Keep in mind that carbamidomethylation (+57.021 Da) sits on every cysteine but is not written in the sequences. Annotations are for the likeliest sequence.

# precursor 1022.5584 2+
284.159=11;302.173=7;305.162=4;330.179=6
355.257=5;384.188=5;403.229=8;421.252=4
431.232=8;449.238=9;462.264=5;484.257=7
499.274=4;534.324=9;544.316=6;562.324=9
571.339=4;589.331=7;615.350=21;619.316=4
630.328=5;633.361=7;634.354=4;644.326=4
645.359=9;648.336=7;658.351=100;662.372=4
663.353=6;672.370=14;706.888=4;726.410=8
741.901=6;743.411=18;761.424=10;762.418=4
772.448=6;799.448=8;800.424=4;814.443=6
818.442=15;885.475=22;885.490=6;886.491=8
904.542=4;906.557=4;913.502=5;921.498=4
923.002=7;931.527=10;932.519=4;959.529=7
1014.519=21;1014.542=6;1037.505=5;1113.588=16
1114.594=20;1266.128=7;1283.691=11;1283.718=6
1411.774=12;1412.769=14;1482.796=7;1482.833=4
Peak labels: y6 658.35 | y8 +NI 885.48 | y9 +E 1014.52 | y10 +V 1113.59 | y12 +GI 1283.69 | y14 +GA 1411.77 | y15 +A 1482.80 | y15++ 741.90 | b3 +TVT 302.17 | b4 +F 449.24 | b5 +I 562.32 | b6 +A 633.36 | b8 +GA 761.42 | b9 +G 818.44 | b10 +I 931.53 | b3-H2O 284.16 | b4-H2O 431.23 | b5-H2O 544.32 | b6-H2O 615.35 | b7-H2O 672.37 | b8-H2O 743.41 | b9-H2O 800.42 | b10-H2O 913.50 | y10 M+1 1114.59 | y14 M+1 1412.77
Candidate sequences:
- TVTFIAGAGIVENIPSGIER | 0.99
Chemical formula: C91H150N24O29
Theoretical neutral mass: 2043.1001 Da
Error: +1.1 ppm
Order not fixed by the main ion series: T1-T3, G7-A8, N13-I14, P15-R20

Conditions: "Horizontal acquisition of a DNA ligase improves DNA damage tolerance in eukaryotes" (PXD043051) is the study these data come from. The sample was sourced from Adineta vaga. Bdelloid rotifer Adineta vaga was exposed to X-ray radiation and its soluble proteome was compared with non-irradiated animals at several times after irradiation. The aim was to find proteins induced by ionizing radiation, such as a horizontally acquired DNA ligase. Experimental condition: material: whole animal soluble protein extract. For digestion, trypsin was used. Instrument of acquisition: timsTOF Pro.